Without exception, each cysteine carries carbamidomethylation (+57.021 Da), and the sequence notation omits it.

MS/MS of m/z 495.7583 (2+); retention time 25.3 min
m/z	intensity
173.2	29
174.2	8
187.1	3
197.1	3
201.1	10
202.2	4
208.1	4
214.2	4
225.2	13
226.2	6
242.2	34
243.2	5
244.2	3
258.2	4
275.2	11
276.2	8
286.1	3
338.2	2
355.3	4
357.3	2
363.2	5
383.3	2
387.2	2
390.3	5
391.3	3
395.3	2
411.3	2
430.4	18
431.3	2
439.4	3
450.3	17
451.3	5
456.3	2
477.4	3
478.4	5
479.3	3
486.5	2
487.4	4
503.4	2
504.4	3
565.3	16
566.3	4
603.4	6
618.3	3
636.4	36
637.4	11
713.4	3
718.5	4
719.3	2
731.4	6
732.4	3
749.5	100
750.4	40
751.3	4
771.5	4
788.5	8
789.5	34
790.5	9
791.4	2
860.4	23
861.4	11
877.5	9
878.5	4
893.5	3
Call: LQLADSSEK, 0.99
Elemental formula: C41H71N11O17; Calculated mass: 989.5029 Da; Precursor error: -0.9 ppm; Bonds covered: 7 of 8; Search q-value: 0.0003; Measured neutral mass: 989.502 Da
Ions assigned:
ion	m/z
y2 +EK	276.2
y3 +S	363.2
y4 +S	450.3
y5 +D	565.3
y6 +A	636.4
y7 +L	749.5
y8 +Q	877.5
b2 +LQ	242.2
b3 +L	355.3
y2-18	258.2
y6-18	618.3
y7-18	731.4
y8-17	860.4
y8-18^2+	430.4
b2-17	225.2
b3-17	338.2
a2	214.2
y4 isotope	451.3
y5 isotope	566.3
y6 isotope	637.4
y7 isotope	750.4
y8-17 isotope	861.4
y8 isotope	878.5

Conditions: Experimental condition: organism: enrichment culture (Acetobacterium wieringae and Comamonas sp.); material: cells; medium: H2/bicarbonate minimal medium; treatment: isoprene; time: 10 days. enzyme=trypsin. The fragmentation method was HCD, and the measurements were made on Orbitrap Fusion Lumos. Expect fragment mass errors of up to 0.5 m/z.